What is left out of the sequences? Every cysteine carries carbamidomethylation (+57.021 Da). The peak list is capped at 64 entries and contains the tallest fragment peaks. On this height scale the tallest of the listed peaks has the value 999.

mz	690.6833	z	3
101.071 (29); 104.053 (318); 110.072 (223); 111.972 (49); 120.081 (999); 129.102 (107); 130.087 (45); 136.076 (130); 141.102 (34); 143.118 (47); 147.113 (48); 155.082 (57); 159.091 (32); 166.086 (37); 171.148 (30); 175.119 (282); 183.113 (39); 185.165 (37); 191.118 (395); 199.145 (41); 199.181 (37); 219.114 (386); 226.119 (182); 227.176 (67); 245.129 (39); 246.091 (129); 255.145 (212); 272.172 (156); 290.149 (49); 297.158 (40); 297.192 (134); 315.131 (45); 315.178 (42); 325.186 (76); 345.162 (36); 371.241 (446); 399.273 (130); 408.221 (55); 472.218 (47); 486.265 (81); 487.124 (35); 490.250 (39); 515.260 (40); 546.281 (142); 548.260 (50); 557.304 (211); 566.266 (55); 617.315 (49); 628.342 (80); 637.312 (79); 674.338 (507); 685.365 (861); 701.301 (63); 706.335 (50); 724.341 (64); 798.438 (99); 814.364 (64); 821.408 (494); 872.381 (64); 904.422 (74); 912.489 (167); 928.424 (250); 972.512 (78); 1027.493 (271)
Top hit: EWLHASFGVMNLGAADVPR
ID confidence: very high
PTMs: none
Chemical formula: C93H140N26O26S
Monoisotopic mass: 2069.0153 Da
Matched intensity: 61%
Bond coverage: 15 of 18
Protein match: AMP-binding protein (TPE_0470, S6A2U2)
Location: 73-91
What each peak is: imm(M) at 104.05, imm(H) at 110.07, imm(F) at 120.08, imm(W) at 159.09, y1 at 175.12, internal MN at 246.09, y2-17 at 255.15, y2 at 272.17, internal GAAD at 315.13, y3 at 371.24, y4 at 486.27, b4-18 at 548.26, y5 at 557.30, b4 at 566.27, y6 at 628.34, b5 at 637.31, y7 at 685.37, b6-18 at 706.34, b6 at 724.34, y8 at 798.44, y16(2+) at 821.41, y9 at 912.49, b8 at 928.42, b9 at 1027.49

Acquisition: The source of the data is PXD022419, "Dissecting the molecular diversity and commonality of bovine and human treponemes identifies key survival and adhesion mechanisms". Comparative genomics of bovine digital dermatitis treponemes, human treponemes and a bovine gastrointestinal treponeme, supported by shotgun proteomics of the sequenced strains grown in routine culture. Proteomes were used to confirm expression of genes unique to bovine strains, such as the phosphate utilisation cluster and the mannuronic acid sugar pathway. Sample conditions: organism: Treponema pedis; material: cell pellet. Enzymatic digestion was performed using trypsin. The peptides were measured on Q Exactive.